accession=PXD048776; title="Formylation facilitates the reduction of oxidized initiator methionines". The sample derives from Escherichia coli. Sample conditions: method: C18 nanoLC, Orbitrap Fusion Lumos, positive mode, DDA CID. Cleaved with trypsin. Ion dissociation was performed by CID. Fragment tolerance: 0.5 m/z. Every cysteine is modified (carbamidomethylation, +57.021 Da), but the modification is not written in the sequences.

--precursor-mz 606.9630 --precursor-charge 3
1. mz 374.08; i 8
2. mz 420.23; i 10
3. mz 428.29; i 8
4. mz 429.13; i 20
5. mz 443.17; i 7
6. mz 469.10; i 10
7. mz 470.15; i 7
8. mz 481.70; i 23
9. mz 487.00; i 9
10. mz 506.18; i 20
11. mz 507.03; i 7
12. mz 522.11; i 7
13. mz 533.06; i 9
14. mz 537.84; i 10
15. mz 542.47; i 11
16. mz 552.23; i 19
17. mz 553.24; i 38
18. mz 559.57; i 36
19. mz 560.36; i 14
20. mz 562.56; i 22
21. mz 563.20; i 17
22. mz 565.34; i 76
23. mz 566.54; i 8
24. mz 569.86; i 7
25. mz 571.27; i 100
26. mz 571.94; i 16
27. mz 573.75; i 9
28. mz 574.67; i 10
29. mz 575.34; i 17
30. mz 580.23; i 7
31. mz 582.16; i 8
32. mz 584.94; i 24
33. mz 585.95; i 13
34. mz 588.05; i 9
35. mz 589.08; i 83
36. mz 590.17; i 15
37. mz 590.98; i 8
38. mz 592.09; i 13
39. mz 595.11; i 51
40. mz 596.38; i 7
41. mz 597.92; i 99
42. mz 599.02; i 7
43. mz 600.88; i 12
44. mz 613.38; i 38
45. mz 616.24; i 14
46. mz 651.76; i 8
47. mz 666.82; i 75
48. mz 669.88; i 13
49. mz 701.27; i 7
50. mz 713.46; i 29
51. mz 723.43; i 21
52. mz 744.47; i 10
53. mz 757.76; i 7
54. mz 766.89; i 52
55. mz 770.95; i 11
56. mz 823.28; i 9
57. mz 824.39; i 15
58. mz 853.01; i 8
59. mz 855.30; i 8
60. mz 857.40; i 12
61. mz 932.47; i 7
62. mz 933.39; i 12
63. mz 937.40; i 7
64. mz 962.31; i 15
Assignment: unassigned